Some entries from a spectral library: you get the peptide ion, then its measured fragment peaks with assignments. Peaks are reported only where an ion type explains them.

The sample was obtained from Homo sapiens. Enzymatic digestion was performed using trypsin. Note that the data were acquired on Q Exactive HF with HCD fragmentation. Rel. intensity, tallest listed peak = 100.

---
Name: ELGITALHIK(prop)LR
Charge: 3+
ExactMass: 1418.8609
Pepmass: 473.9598
peak_list:
  102.056: 10  # a1
  110.072: 33  # Imm-H
  143.118: 85  # int(LG-CO)
  145.097: 15  # int(TA-CO)
  171.113: 16  # int(LG)
  173.092: 19  # int(TA)
  175.119: 25  # y1
  215.139: 73  # a2
  223.155: 7  # int(LH-CO)
  225.124: 31  # b2-H2O
  251.150: 15  # int(LH)
  272.161: 13  # a3
  288.205: 8  # y2
  343.198: 10  # int(GITA)
  361.738: 86  # y5^2
  418.280: 35  # y6^2
  423.238: 8  # int(TALH)
  453.799: 28  # y7^2
  472.324: 45  # y3
  495.314: 6  # y8-H2O^2
  504.322: 100  # y8^2
  585.410: 90  # y4
  589.375: 41  # y10^2
  722.469: 90  # y5
  835.552: 41  # y6
  906.591: 18  # y7
  1007.647: 18  # y8
Reliability: 90%

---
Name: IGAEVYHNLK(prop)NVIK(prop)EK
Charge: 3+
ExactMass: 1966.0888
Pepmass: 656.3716
peak_list:
  147.113: 16  # y1
  171.113: 44  # b2
  240.099: 26  # int(GAE-H2O)
  258.109: 24  # int(GAE)
  276.156: 17  # y2
  460.278: 60  # y3
  573.364: 43  # y4
  667.897: 21  # y10^2
  672.434: 14  # y5
  749.423: 24  # y11^2
  786.474: 36  # y6
  798.960: 14  # y12^2
  884.429: 15  # b8
  898.997: 28  # y14^2
  927.512: 100  # y15^2
  970.601: 24  # y7
  1197.725: 31  # y9
  1334.782: 20  # y10
  1394.748: 15  # b12
Reliability: 90%

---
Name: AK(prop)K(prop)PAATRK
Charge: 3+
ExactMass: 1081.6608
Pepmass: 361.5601
peak_list:
  84.082: 88  # Imm-K-NH3
  129.103: 20  # y1-H2O
  147.113: 10  # y1
  220.647: 19  # b3^2
  256.165: 28  # b2
  322.199: 32  # y6^2
  353.221: 11  # int(K(prop)PA)
  369.253: 15  # int(K(prop)K(prop))
  404.263: 39  # y3
  414.261: 56  # y7^2
  440.287: 94  # b3
  475.300: 100  # y4
  506.318: 17  # y8^2
  546.337: 48  # y5
  643.389: 92  # y6
Reliability: 90%